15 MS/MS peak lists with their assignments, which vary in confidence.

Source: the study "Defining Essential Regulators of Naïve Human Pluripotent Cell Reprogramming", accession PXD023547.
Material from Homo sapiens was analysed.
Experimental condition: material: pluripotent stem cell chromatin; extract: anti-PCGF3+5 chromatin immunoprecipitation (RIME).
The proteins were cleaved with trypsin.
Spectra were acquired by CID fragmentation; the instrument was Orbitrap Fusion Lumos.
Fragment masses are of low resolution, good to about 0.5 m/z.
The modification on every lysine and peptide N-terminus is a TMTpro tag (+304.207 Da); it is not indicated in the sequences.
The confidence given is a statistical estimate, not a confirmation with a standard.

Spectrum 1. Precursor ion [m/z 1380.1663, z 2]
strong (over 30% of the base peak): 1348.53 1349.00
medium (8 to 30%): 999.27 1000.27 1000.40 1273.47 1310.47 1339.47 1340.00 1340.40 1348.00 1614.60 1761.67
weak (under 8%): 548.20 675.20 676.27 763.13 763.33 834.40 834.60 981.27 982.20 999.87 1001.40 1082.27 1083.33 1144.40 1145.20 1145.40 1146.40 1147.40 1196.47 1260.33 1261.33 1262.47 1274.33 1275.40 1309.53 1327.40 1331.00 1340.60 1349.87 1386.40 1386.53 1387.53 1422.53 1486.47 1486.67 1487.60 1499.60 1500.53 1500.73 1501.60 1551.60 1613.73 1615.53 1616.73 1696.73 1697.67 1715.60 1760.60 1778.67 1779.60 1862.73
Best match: DQQSAFYEILNM(ox)PNLNEEQR
Match probability: 99%
Monoisotopic mass: 2758.3193 Da
Explained intensity: 21%
Source protein: Immunoglobulin G-binding protein A (spa, P38507)
Fragment ions:
548.20: b2
675.20: y5
763.33: b4
834.40: b5
999.27: y8
1144.40: b7
1145.20: b7 isotope
1260.33: y10
1261.33: y10 isotope
1273.47: b8
1274.33: b8 isotope
1386.53: b9
1486.47: y12
1499.60: b10
1500.53: b10 isotope
1613.73: b11
1761.67: y14-NH3
1778.67: y14

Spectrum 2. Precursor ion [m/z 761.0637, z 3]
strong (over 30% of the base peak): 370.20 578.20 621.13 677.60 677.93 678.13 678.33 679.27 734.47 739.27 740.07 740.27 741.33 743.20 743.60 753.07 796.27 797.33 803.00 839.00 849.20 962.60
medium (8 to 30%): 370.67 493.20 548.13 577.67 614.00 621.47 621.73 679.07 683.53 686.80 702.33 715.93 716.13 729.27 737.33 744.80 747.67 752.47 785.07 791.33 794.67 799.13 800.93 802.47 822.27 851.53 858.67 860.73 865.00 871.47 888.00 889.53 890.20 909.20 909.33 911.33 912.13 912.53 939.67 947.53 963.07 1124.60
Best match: GMQGPPPQGSMLGPPQELR
Match probability: 90%
Monoisotopic mass: 2280.1679 Da
Explained intensity: 30%
Source protein: pre-mRNA 3' end processing protein WDR33 (WDR33, Q9C0J8)
Fragment ions:
370.20: y6++
493.20: b2
578.20: b9++
621.13: b3 or b10++
678.13: b4
686.80: b11++
734.47: b12-H2O++
739.27: y6
743.20: b12++
796.27: y7
797.33: y7 isotope
802.47: y15++
909.33: y8

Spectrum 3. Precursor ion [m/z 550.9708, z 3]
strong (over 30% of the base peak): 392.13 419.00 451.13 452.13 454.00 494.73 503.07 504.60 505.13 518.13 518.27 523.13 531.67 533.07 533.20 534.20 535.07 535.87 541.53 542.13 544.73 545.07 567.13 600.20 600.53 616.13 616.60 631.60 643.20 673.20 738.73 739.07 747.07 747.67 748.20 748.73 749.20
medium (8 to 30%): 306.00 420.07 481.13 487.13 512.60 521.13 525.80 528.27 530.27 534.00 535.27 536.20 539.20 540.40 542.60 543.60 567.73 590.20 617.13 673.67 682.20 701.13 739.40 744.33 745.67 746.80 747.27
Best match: AAPVTGGM(ox)GAVLMR
Match probability: 90%
Monoisotopic mass: 1649.8918 Da
Explained intensity: 26%
Source protein: Protein SON (SON, P18583)
Fragment ions:
306.00: y2
419.00: y3
454.00: y9++
503.07: b8++
504.60: y10++
518.27: y4
531.67: b9++
545.07: p-H2O+++
567.13: b10++
616.60: b11++
643.20: b4
673.20: b12++
738.73: b13++
744.33: b5

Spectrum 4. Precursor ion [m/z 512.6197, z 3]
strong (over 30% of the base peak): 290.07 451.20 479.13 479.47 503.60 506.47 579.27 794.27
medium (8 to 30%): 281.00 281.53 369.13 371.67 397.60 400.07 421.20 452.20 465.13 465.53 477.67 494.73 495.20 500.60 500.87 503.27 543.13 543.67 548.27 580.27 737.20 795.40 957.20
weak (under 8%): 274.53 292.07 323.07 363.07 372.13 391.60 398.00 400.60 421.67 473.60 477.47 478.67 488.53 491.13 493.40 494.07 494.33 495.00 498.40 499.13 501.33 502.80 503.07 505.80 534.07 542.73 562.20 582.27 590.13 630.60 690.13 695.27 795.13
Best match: GGGGGFGYQK
Match probability: 98%
Monoisotopic mass: 1534.8389 Da
Explained intensity: 56%
Source protein: ATP-dependent RNA helicase DDX18 (DDX18, Q9NVP1)
Fragment ions:
290.07: y2++
369.13: b6++
371.67: y3++
397.60: b7++
400.07: y4++
451.20: y1
452.20: y1 isotope
473.60: y5++
479.13: b8++
506.47: p-H2O+++
543.13: b9++
579.27: y2
580.27: y2 isotope
590.13: b5
737.20: b6
794.27: b7
795.13: b7 isotope
957.20: b8

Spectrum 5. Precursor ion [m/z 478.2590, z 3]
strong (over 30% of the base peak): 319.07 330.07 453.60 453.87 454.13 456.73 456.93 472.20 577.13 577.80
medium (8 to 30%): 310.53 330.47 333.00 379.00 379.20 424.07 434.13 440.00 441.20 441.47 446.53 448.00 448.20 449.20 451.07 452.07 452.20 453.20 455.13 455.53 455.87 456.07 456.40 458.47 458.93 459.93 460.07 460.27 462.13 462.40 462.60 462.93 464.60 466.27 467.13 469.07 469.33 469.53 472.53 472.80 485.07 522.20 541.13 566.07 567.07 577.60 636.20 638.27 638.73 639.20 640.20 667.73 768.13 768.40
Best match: M(ox)NVQVTQHR
Match probability: 90%
Monoisotopic mass: 1431.7577 Da
Explained intensity: 13%
Source protein: Zinc finger protein 638 (ZNF638, Q14966)
Fragment ions:
424.07: a1
434.13: y7++
440.00: y3
472.20: p-H2O+++
541.13: y4
566.07: b2
567.07: b2 isotope
640.20: y5
768.13: y6

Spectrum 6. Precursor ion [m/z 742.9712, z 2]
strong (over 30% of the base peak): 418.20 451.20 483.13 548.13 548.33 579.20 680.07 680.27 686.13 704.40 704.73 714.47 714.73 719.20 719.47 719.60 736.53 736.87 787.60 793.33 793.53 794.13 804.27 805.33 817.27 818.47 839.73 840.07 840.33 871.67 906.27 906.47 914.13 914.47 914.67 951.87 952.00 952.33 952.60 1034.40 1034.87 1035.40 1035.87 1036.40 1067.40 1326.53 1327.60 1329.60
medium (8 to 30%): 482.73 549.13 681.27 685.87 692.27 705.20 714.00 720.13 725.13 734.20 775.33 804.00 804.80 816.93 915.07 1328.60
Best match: LFDLIQK
Match probability: 90%
Monoisotopic mass: 1483.9259 Da
Explained intensity: 19%
Source protein: Dual specificity protein kinase CLK1 (CLK1, P49759)
Fragment ions:
418.20: b1
451.20: y1
579.20: y2
680.27: b3
681.27: b3 isotope
692.27: y3
775.33: b4-H2O
793.33: b4
805.33: y4
906.27: b5
1034.40: b6
1067.40: y6

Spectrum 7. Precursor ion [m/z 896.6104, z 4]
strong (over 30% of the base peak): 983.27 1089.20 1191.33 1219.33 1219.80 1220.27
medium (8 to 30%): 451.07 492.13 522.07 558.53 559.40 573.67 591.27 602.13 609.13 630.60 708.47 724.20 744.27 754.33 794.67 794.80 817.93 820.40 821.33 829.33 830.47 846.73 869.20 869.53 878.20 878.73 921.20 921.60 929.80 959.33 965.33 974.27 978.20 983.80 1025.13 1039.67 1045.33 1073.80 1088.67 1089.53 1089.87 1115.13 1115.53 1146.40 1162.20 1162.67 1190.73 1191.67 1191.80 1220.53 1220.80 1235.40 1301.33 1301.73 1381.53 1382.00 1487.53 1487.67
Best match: GGDGYDGGYGGFDDYGGYNNYGYGNDGFDDR
Match probability: 90%
Monoisotopic mass: 3582.4106 Da
Explained intensity: 33%
Source protein: Heterogeneous nuclear ribonucleoprotein H3 (HNRNPH3, P31942)
Fragment ions:
591.27: b4
609.13: y5
724.20: y6
754.33: b5
820.40: y7-H2O
821.33: y7-NH3
869.53: b6
974.27: y17++
983.27: b8
1039.67: b18++
1089.20: y19++
1115.53: y10
1146.40: b9
1162.67: y20++
1191.33: y21++
1219.80: y22++
1301.33: y23++

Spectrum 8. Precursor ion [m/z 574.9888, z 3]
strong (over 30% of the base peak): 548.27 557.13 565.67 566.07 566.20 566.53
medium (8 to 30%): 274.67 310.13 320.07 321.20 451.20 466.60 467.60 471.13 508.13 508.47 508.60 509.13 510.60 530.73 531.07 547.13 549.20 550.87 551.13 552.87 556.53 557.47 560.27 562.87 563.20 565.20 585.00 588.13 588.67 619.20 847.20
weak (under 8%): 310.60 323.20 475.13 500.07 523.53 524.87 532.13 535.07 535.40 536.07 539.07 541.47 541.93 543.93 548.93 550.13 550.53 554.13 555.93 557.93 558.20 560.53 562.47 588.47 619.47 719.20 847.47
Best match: GADINAEEAPK
Match probability: 90%
Monoisotopic mass: 1721.9445 Da
Explained intensity: 16%
Source protein: Calcium/calmodulin-dependent protein kinase type IV (CAMK4, Q16566)
Fragment ions:
274.67: y2++ or b3++
310.13: y3++
451.20: y1
548.27: y2 or b3
552.87: b8++
588.13: b9++ or y8++
619.20: y3

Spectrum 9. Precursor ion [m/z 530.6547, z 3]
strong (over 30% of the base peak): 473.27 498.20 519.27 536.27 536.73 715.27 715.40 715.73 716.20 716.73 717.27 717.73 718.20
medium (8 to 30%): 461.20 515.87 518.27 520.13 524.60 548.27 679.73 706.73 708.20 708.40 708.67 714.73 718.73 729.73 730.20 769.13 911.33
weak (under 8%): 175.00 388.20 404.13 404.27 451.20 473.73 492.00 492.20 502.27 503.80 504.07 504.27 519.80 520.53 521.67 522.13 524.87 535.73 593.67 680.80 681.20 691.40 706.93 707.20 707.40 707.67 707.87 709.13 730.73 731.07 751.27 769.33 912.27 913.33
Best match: VDYSITKR
Match probability: 90%
Monoisotopic mass: 1588.9434 Da
Explained intensity: 18%
Source protein: Transformer-2 protein homolog alpha (TRA2A, Q13595)
Fragment ions:
175.00: y1
404.27: b1
492.20: b6++
519.27: b2
524.60: p-H2O+++
536.27: y6++
691.40: y3-NH3
708.20: y3 or b7++
769.13: b4

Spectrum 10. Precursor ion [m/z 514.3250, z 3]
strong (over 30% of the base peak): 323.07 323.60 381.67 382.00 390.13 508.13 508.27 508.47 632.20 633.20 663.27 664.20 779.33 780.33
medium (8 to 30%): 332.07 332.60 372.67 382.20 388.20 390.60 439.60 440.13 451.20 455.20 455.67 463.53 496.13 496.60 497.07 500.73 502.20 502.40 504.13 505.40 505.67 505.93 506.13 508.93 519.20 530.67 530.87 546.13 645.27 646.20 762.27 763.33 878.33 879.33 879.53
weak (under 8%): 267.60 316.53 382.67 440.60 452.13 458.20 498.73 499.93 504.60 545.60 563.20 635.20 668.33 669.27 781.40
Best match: IFPTDLVK
Match probability: 80%
Fragment ions:
382.00: b4++
390.13: a1 or y4++
439.60: b5++
451.20: y1
452.13: y1 isotope
496.13: b6++
508.47: p-H2O+++
545.60: b7++
663.27: y3
664.20: y3 isotope
878.33: b5
879.33: y5

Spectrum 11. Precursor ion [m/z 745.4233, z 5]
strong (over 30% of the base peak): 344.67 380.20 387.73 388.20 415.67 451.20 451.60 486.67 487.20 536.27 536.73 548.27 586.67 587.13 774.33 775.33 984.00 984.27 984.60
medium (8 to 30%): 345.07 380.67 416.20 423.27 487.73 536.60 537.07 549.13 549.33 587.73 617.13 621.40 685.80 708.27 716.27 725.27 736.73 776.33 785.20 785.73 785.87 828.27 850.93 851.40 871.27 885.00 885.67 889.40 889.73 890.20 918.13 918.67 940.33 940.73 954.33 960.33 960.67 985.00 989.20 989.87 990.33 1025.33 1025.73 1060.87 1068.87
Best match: AVAAAAAAAVTPAAIAAATTTLAQEEPVAAPEPK
Match probability: 60%
Fragment ions:
387.73: y4++
423.27: y5++
451.20: y1
548.27: y2
549.13: y2 isotope
617.13: b4
621.40: y9++
774.33: y4
775.33: y4 isotope

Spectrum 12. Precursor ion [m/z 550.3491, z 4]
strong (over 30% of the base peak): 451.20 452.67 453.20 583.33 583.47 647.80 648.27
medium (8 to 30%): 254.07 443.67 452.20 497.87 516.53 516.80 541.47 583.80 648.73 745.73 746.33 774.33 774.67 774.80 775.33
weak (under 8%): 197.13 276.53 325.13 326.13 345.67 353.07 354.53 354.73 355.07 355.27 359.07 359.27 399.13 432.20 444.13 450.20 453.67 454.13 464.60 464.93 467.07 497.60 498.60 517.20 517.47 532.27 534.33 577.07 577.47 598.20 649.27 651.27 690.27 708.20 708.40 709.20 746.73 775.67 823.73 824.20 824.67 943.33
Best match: KVFDPVPVGVTK
Match probability: 98%
Monoisotopic mass: 2197.3656 Da
Explained intensity: 33%
Source protein: ATP-dependent RNA helicase A (DHX9, Q08211)
Fragment ions:
354.73: y4++
451.20: y1
452.20: y1 isotope
452.67: y6++
647.80: b6++
708.40: y4
746.33: b8++
774.33: b9++
824.20: b10++

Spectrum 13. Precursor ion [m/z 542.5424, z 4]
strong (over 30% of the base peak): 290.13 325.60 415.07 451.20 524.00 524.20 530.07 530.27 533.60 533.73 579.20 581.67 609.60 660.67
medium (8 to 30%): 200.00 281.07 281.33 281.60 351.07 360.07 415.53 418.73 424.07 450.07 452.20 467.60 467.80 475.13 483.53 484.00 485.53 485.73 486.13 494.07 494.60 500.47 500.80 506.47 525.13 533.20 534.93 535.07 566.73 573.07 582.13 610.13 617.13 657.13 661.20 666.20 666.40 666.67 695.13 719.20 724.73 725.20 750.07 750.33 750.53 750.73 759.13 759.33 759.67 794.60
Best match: DDPSQSANVLGEAQK
Match probability: 99%
Monoisotopic mass: 2166.1414 Da
Explained intensity: 24%
Source protein: Immunoglobulin G-binding protein A (spa, P38507)
Fragment ions:
451.20: y1
452.20: y1 isotope
579.20: y2
581.67: y8++
609.60: b9++
660.67: y10++
666.67: b10++
695.13: b11++
725.20: y11++
759.67: b12++ or y12-H2O++

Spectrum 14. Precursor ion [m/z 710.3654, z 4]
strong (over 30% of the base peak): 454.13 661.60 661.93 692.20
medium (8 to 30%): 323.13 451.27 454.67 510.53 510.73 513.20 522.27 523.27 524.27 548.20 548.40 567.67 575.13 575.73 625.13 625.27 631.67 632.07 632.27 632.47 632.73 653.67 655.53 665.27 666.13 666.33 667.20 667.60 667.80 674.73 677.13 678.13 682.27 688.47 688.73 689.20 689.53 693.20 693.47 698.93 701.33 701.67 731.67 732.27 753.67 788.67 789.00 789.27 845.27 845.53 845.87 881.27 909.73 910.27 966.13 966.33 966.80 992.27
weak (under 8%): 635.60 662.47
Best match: EYFGEFGEIEAIELPM(ox)DPK
Match probability: 90%
Monoisotopic mass: 2837.4330 Da
Explained intensity: 17%
Source protein: Heterogeneous nuclear ribonucleoprotein A/B (HNRNPAB, Q99729)
Fragment ions:
451.27: y1
454.13: y5++
548.20: y2
667.60: y9++
753.67: b10++
788.67: y11++
845.53: b12++
910.27: b13++
966.80: b14++

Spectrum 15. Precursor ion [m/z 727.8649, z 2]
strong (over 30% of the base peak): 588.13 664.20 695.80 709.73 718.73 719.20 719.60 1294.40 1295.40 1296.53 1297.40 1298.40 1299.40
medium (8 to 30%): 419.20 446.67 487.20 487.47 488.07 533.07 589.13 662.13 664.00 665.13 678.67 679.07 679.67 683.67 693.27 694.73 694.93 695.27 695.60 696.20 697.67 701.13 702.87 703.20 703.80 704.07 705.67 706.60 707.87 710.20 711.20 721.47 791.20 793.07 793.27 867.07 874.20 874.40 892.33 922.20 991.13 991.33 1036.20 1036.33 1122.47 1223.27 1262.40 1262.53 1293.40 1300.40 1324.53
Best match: NNEETVMSAR
Match probability: 99%
Monoisotopic mass: 1453.7156 Da
Explained intensity: 23%
Source protein: Nuclear speckle splicing regulatory protein 1 (NSRP1, Q9H0G5)
Fragment ions:
419.20: b1
533.07: b2
662.13: b3
664.20: y6
665.13: y6 isotope
719.20: p-H2O++
791.20: b4
793.27: y7
874.40: b5-H2O
892.33: b5
922.20: y8
991.33: b6
1036.33: y9
1122.47: b7
1262.40: b9-H2O